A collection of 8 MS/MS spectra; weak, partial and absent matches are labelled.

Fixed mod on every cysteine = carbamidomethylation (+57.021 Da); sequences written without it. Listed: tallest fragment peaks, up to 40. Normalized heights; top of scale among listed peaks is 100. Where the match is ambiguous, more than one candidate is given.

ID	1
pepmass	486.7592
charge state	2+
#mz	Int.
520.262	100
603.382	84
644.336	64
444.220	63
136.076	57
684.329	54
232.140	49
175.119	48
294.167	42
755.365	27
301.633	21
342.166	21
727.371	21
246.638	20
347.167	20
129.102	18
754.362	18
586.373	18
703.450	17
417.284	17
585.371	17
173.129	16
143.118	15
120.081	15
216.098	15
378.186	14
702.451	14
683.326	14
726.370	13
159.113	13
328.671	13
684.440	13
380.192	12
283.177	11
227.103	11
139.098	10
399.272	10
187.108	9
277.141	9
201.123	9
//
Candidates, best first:
1. AGSISIPN[Deamidated]GR - 0.99
Theoretical neutral mass: 971.5036 Da
Precursor error: +0.2 ppm
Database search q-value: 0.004
Organism: Xenopus laevis
Precursor neutral mass: 971.504 Da
Explained peaks: y1 175.119, y2 232.140, y3 347.167, y4 444.220, y6 644.336, b3 216.098

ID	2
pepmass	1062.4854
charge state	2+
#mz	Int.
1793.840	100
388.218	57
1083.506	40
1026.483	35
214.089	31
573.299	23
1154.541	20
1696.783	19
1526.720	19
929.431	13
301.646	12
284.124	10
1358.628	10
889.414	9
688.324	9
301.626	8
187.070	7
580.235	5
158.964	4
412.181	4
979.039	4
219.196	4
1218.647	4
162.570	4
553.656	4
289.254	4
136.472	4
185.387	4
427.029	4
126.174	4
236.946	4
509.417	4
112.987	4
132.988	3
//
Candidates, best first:
1. GESGPP[Oxidation]GPAGFAGPP[Oxidation]GADGQP[Oxidation]GAK - 0.75
2. something else - 0.25
Precursor neutral mass: 2122.956 Da
Explained peaks: y4 388.218, y6 573.299, y7 688.324, y10 929.431, y11 1026.483, y12 1083.506, y13 1154.541, y15 1358.628, y17 1526.720, y19 1696.783, y20 1793.840, b2 187.070, b7-H2O 580.235

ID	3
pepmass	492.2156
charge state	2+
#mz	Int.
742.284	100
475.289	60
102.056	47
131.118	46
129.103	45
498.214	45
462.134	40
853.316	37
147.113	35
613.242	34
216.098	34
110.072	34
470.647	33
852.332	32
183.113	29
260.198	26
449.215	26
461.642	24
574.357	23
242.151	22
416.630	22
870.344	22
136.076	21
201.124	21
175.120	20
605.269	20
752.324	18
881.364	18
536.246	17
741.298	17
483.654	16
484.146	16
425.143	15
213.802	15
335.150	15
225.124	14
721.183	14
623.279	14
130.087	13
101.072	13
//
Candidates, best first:
1. LQEN[Deamidated]YCR - 0.99
Theoretical neutral mass: 982.4178 Da
Precursor error: -1.2 ppm
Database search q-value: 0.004
Precursor neutral mass: 982.417 Da
Explained peaks: y1 175.120, y2 335.150, y3 498.214, y4 613.242, y5 742.284, y6 870.344, b2 242.151, y6-H2O 852.332, y6-NH3 853.316, b2-NH3 225.124, immonium Q 101.072, immonium E 102.056, immonium Y 136.076

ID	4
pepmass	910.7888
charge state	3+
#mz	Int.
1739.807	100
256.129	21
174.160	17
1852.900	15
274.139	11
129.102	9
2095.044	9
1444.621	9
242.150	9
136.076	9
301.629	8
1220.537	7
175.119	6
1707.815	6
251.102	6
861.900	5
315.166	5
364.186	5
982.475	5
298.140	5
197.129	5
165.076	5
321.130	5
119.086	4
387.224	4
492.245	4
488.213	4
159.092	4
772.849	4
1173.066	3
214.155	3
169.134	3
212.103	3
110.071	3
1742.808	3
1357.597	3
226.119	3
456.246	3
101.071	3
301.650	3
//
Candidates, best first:
1. SSVLSYIQIPVVSHNQCAETLNDR - 0.90
Theoretical neutral mass: 2729.3443 Da
Precursor error: +0.1 ppm
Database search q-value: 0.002
Precursor neutral mass: 2729.345 Da
Explained peaks: y1 175.119, y10 1220.537, y11 1357.597, y12 1444.621, y15 1739.807, y16 1852.900, b3 274.139, b4 387.224, y15-NH3++ 861.900, y17-NH3++ 982.475, b3-H2O 256.129, b5-H2O 456.246, b19-H2O 2095.044, PV-CO internal 169.134, PV internal 197.129, IQ-CO internal 214.155, IQ internal 242.150, SY internal 251.102, LSY internal 364.186, SYIQ internal 492.245, immonium Q 101.071, immonium H 110.071, immonium Y 136.076

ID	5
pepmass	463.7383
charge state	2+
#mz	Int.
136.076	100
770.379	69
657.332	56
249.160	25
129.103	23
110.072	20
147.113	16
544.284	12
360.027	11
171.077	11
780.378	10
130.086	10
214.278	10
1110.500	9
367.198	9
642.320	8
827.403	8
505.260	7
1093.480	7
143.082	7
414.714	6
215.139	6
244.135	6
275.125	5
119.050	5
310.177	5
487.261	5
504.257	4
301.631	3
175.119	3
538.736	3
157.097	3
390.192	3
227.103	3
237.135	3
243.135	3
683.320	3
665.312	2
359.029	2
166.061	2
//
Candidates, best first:
1. VGP[Oxidation]P[Oxidation]GPAGSR - 0.75
2. something else - 0.25
Precursor neutral mass: 925.462 Da
Explained peaks: y1 175.119, y5 487.261, y5++ 244.135, y6 544.284, y7 657.332, y8 770.379, y9 827.403, b2 157.097, a2 129.103

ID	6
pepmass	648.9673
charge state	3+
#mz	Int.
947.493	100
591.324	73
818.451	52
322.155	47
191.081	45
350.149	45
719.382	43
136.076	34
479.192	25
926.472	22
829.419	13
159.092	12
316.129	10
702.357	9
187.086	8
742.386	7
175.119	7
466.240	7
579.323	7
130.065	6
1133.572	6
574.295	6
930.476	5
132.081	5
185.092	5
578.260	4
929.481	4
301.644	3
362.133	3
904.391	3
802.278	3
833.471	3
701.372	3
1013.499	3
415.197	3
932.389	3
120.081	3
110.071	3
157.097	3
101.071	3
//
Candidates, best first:
1. QW[Dioxidation]HYDGLSPSYLYQR - 0.70
2. something else - 0.30
Precursor neutral mass: 1943.880 Da
Explained peaks: y1 175.119, y3 466.240, y4 579.323, y5 742.386, y6 829.419, y7 926.472, y8 1013.499, b7 932.389, b6-NH3 802.278, a1 101.071, a7 904.391, immonium H 110.071, immonium Y 136.076, immonium W 159.092

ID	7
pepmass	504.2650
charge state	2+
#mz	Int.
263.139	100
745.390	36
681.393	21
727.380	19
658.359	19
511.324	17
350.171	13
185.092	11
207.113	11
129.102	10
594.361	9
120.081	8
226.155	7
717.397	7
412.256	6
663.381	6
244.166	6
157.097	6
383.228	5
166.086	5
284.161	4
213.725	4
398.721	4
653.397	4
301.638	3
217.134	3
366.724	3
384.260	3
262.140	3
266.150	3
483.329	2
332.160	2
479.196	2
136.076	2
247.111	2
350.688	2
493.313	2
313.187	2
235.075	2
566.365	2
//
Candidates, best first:
1. KPSVVM[Oxidation]SPF - 0.99
Theoretical neutral mass: 1006.5158 Da
Precursor error: -0.3 ppm
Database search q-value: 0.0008
Organism: Xenopus laevis
Precursor neutral mass: 1006.515 Da
Explained peaks: y1 166.086, y2 263.139, y3 350.171, b2 226.155, b3 313.187, b4 412.256, b5 511.324, b6 658.359, b7 745.390, y3-H2O 332.160, y4-H2O 479.196, b5-H2O 493.313, b6-CH4SO 594.361, b7-CH4SO 681.393, b7-H2O 727.380, a4 384.260, a5 483.329, a7 717.397, PS-CO internal 157.097, PS internal 185.092, M[Oxidation]S internal 235.075, VM[Oxidation] internal 247.111, PSV-H2O internal 266.150, PSV internal 284.161, PSVV internal 383.228, immonium F 120.081

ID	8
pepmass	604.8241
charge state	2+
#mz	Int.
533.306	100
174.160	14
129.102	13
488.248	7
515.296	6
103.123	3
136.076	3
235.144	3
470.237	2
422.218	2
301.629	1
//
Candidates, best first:
1. YVELDLLESK - 0.35
2. something else - 0.65
Precursor neutral mass: 1207.634 Da
Explained peaks: y1-H2O 129.102, a2 235.144, immonium Y 136.076

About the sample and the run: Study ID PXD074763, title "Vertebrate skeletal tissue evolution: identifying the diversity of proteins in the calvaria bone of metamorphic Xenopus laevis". This sample is of Xenopus laevis origin. Proteins were subjected to digestion with trypsin. Instrument: Q Exactive HF-X. Fragment m/z values are singly charged equivalents where a charge could be assigned, and as recorded otherwise.